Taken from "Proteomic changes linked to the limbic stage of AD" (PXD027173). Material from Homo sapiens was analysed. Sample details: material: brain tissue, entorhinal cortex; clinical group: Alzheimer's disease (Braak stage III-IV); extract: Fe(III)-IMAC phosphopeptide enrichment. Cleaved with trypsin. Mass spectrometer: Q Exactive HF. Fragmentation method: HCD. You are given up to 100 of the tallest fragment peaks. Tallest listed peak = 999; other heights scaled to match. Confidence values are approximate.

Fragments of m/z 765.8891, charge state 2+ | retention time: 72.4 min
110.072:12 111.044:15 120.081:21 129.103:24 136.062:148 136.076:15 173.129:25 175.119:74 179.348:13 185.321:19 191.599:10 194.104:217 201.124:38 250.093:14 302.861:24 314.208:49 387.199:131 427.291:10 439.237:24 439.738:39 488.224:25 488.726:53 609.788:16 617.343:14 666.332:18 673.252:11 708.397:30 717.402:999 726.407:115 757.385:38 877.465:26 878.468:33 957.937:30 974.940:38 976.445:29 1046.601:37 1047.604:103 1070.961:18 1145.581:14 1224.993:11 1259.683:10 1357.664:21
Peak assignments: {"175.119": "y1 +R", "387.199": "y3 +PD", "488.224": "y8(2+)", "201.124": "b2 +SL", "314.208": "b3 +L", "427.291": "b4 +L", "877.465": "y8-98", "439.237": "y8-98(2+)", "1046.601": "b10-98", "173.129": "a2"}
Possible sequences:
1. SLLLEPPRGT(+79.97)PDR (99%)
Modifications: phosphorylation on T10
Share of listed intensity explained: 17%
Source protein: Kelch-like protein 22 (KLHL22, Q53GT1)